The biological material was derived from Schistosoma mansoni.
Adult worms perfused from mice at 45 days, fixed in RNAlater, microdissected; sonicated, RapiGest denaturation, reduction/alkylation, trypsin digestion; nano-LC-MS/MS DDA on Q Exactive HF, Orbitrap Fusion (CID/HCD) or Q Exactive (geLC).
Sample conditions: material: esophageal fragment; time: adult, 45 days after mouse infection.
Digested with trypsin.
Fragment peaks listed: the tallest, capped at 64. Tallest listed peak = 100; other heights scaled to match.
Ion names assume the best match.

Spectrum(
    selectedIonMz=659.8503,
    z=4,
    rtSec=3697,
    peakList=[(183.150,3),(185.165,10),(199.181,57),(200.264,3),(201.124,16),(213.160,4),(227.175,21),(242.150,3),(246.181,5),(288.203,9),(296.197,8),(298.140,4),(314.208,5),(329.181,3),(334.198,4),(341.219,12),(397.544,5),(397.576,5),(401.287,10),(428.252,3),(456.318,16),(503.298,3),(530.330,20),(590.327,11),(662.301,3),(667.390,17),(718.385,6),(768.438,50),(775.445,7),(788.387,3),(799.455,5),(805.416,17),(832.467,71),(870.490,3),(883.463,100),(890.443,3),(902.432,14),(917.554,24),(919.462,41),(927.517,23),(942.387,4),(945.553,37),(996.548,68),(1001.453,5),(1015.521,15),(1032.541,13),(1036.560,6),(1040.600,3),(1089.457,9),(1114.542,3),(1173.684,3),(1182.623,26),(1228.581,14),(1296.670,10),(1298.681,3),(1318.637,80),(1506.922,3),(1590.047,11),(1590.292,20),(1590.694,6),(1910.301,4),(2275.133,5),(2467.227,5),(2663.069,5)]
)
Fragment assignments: 288.203 (y2 +LR) | 401.287 (y3 +I) | 530.330 (y4 +E) | 667.390 (y5 +H) | 334.198 (y5^2+) | 768.438 (y6 +T) | 883.463 (y7 +D) | 996.548 (y8 +L) | 1182.623 (y9 +W) | 1296.670 (y10 +N) | 227.175 (b2 +IL) | 314.208 (b3 +S) | 927.517 (b8) | 296.197 (b3-18) | 199.181 (a2) | 201.124 (LS internal) | 242.150 (LQ internal) | 329.181 (SLQ internal)
Interpretation: ILSLQEDKEGNLNWLDTHEILR
Chance of being right: 99%
Theoretical neutral mass: 2635.3606 Da; Matched intensity: 46%; Cleavages seen: 12 of 21; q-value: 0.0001; Observed mass: 2635.372 Da; Stretches of unproven order: L4-K8, E9-L12, L21-R22
Likely co-fragmented peptide: WKFEC[Carbamidomethyl]SVLGADVEPIVK, 3+, precursor 659.68. Ions: 246.181 (y2) | 456.318 (y4) | 799.455 (y7) | 870.490 (y8) | 1040.600 (y10)